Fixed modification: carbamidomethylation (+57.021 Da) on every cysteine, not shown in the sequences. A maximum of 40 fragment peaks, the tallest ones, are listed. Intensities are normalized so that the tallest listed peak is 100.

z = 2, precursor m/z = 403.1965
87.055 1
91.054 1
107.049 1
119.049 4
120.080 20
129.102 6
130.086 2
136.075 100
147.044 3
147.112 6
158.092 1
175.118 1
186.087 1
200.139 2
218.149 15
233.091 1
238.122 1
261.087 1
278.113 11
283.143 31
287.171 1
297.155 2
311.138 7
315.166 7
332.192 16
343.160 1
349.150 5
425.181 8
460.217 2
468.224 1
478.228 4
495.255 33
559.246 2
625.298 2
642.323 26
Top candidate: no reliable match
Precursor neutral mass: 804.378 Da

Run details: Sample source (organism): Homo sapiens. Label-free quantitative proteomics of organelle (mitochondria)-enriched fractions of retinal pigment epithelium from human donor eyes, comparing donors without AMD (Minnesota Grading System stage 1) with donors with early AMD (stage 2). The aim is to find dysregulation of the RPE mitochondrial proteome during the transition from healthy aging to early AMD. Proteins were cut into peptides with trypsin. The spectra were recorded on Orbitrap Fusion Lumos.